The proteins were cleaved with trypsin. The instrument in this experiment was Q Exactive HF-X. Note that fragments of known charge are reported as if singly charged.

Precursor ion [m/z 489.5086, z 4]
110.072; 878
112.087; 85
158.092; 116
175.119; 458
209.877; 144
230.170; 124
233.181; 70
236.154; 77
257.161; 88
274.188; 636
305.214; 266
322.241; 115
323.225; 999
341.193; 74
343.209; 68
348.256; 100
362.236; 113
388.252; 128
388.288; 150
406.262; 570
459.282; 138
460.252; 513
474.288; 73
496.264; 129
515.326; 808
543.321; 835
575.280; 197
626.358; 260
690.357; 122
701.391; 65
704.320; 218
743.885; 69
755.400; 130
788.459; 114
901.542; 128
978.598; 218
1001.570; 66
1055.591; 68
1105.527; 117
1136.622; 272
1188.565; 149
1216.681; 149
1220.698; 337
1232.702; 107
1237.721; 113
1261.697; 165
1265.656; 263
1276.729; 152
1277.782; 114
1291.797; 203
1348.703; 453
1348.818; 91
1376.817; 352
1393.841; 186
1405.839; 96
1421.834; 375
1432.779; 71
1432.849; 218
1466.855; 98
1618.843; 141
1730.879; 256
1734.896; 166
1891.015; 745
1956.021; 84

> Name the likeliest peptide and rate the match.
{"(+304.21)-THM(+15.99)EK(+304.21)EDGEVR": "99%"}

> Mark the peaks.
110.072 = imm H; 543.321 = b2+; 515.326 = a2+; 274.188 = y2+; 406.262 = b1+; 460.252 = y4+; 175.119 = y1+; 1348.703 = y9-CH4SO+; 1136.622 = y7+; 305.214 = tag ion; 1265.656 = y8+; 626.358 = b5++; 704.320 = y6+; 575.280 = y5+; 755.400 = b4-CH4SO+; 690.357 = b3+; 158.092 = y1-NH3+; 257.161 = y2-NH3+; 112.087 = imm R-NH3

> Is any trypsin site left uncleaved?
Uncut after K5; total 1.

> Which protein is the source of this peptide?
SNW domain-containing protein 1 (SNW1, A0A9F2QZA7), residues 233 to 243.

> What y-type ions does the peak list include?
y1, y2, y4, y5, y6, y7 and y8.